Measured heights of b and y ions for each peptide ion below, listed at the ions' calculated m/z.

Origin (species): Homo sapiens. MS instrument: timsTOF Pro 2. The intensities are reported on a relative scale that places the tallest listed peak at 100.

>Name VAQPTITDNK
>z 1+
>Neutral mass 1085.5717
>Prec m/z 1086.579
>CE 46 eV
# mz;Int.;annotation
916.473;53;y8
826.430;43;b8
788.415;80;y7
610.356;30;b6
590.314;47;y5
477.230;49;y4
299.171;100;b3

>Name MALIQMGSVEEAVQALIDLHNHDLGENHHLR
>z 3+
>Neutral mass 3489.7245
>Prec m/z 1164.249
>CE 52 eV
# mz;Int.;annotation
1671.844;39;b16
1533.742;3;b28^2
1531.747;11;y27^2
1467.717;28;y26^2
1402.197;24;y25^2
1373.686;29;y24^2
1341.641;19;y11
1330.170;3;y23^2
1280.636;27;y22^2
1258.617;18;b23^2
1227.598;9;y10
1216.115;29;y21^2
1189.559;14;b11
1151.594;35;y20^2
1116.075;20;y19^2
1090.539;25;y9
1066.541;25;y18^2
1060.517;12;b10
1002.512;23;y17^2
975.512;29;y8
966.993;55;y16^2
931.474;29;b9
910.451;30;y15^2
862.428;24;y7
853.909;21;y14^2
832.406;15;b8
805.406;16;y6
796.395;34;y13^2
745.374;51;b7
688.352;35;b6
676.364;30;y5
671.324;26;y11^2
614.302;40;y10^2
562.321;13;y4
557.312;62;b5
545.773;22;y9^2
488.260;43;y8^2
429.253;23;b4
425.262;36;y3
316.169;100;b3

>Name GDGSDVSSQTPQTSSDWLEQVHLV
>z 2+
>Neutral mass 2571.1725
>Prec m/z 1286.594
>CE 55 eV
# mz;Int.;annotation
1347.566;63;b14
934.375;79;b10
837.483;59;y7
833.327;11;b9
724.399;100;y6
705.269;61;b8
368.229;46;y3

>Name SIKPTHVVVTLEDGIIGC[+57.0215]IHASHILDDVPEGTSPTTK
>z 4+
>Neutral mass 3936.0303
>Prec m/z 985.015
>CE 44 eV
# mz;Int.;annotation
1472.748;21;y14
1381.669;51;y26^2
1317.147;52;y25^2
1246.580;27;y12
1175.715;29;b11
1174.581;47;y22^2
1131.553;22;y11
1118.039;100;y21^2
1089.528;47;y20^2
1085.588;59;b20^2
1062.631;22;b10
1017.059;38;b19^2
1016.526;30;y10
1009.513;34;y19^2
961.583;29;b9
917.457;41;y9
851.991;65;b16^2
820.405;50;y8
795.448;21;b15^2
763.446;35;b7
738.906;45;b14^2
710.396;43;b13^2
691.362;67;y7
664.378;38;b6
652.882;23;b12^2
634.341;15;y6
533.293;21;y5
531.819;71;b10^2
481.295;69;b9^2
459.232;44;y9^2
446.261;34;y4
431.761;55;b8^2
329.218;43;b3

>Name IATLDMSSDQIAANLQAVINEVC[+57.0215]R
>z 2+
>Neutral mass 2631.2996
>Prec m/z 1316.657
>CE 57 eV
# mz;Int.;annotation
1386.716;42;y12
1317.635;52;b13
1315.679;22;y11
1246.598;73;b12
1175.561;46;b11
1088.552;40;y9
1062.477;100;b10
960.493;6;y8
934.419;54;b9
889.456;14;y7
790.388;52;y6
677.304;91;y5
645.328;18;b6
563.261;55;y4
514.287;25;b5
434.218;33;y3

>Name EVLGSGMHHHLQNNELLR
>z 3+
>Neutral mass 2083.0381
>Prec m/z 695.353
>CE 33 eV
# mz;Int.;annotation
1136.617;13;y9
1085.495;9;b10
999.558;18;y8
948.436;13;b9
928.471;100;y16^2
886.474;44;y7
871.929;78;y15^2
843.418;28;y14^2
811.377;23;b8
799.902;25;y13^2
771.391;15;y12^2
758.416;9;y6
705.871;12;y11^2
674.318;16;b7
637.342;27;y10^2
568.812;21;y9^2
401.287;16;y3
229.118;38;b2

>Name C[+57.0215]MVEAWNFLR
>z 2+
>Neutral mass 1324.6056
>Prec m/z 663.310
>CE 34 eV
# mz;Int.;annotation
1165.582;38;y9
1034.542;61;y8
935.473;72;y7
806.431;69;y6
735.394;74;y5
591.227;33;b5
549.314;40;y4
520.189;33;b4
435.271;77;y3
391.147;91;b3
292.078;100;b2

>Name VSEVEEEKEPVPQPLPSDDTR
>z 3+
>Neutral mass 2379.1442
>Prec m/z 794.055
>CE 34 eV
# mz;Int.;annotation
1255.605;12;b11
1156.537;27;b10
1125.553;7;y10
1059.484;43;b9
1033.008;34;y18^2
1028.501;26;y9
983.474;27;y17^2
900.442;79;y8
803.389;32;y7
802.346;26;b7
789.910;31;y14^2
789.388;25;b14^2
740.862;25;b13^2
725.862;25;y13^2
690.305;25;y6
676.833;38;b12^2
673.304;31;b6
628.306;8;b11^2
593.253;28;y5
578.772;32;b10^2
563.280;100;y10^2
544.261;18;b5
530.246;20;b9^2
514.754;41;y9^2
450.725;40;y8^2
415.219;27;b4
391.194;24;y3
345.656;53;y6^2
316.150;33;b3
276.167;63;y2

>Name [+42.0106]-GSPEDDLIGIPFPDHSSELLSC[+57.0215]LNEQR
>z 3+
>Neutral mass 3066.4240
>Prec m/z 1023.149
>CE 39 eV
# mz;Int.;annotation
1348.653;32;y11
1156.571;36;y20^2
1100.029;100;y19^2
1039.494;42;b10
1019.494;40;y8
1014.976;50;y17^2
966.449;31;y16^2
926.410;52;b9
906.410;83;y7
869.389;17;b8
819.378;62;y6
756.305;38;b7
718.346;31;y12^2
659.347;39;y5
643.221;45;b6
546.263;20;y4
528.194;31;b5
432.220;72;y3

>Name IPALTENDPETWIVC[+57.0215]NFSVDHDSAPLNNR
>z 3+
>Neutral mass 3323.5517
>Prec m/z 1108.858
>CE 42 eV
# mz;Int.;annotation
1471.692;39;y13
1324.624;70;y12
1293.588;53;y22^2
1277.581;65;b22^2
1237.592;51;y11
1236.074;65;y21^2
1123.026;81;y19^2
1072.503;96;y18^2
1023.497;44;y9
922.921;79;y16^2
873.387;87;y15^2
854.425;77;b8
771.411;45;y7
739.398;69;b7
736.350;76;y13^2
684.379;51;y6
625.356;71;b6
613.342;100;y5
512.252;84;y9^2
496.313;45;b5
395.265;54;b4
289.162;37;y2